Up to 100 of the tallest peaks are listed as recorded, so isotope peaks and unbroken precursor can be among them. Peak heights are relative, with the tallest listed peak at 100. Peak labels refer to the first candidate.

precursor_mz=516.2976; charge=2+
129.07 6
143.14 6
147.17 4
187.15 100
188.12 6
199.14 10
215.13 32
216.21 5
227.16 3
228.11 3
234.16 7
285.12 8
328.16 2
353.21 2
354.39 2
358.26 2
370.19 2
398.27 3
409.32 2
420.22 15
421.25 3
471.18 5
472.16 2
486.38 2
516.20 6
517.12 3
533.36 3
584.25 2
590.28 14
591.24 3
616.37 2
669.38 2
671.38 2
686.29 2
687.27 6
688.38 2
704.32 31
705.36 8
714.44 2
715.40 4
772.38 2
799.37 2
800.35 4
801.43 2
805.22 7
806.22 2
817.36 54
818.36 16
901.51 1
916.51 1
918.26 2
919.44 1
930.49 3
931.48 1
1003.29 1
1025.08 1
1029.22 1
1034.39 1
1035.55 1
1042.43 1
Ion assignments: 129.07 is y1-H2O, 147.17 is y1, 187.15 is a2, 215.13 is b2, 234.16 is y2, 328.16 is b3, 409.32 is y7++, 420.22 is y3, 421.25 is y3 iso1, 533.36 is y4, 590.28 is y5, 591.24 is y5 iso1, 687.27 is y6-NH3, 688.38 is y6-NH3 iso1, 704.32 is y6, 705.36 is y6 iso1, 799.37 is y7-H2O, 800.35 is y7-NH3, 801.43 is y7-NH3 iso1, 817.36 is y7, 818.36 is y7 iso1, 930.49 is y8, 931.48 is y8 iso1
Proposed peptide: TLINGLWSK [0.99]
PTMs: none | Precursor error: -0.5 ppm | Matched intensity: 76% | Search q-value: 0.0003 | Source protein: Hemoglobin subunit epsilon-Y2 (Hbb-y, P02104) | Protein positions: 10-18 | Measured neutral mass: 1030.581 Da | Stretches of unproven order: none

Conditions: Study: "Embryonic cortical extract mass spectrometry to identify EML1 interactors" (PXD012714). The sample is from Mus musculus. Sample conditions: strain: Swiss; material: embryonic cerebral cortex lysate; time: embryonic day 13.5; extract: Strep-Tactin pull-down, on-bead tryptic digest. Cleaved with trypsin. The fragmentation method was HCD, and the measurements were made on Orbitrap Fusion. Low-resolution MS/MS; allow 0.5 m/z on fragment masses.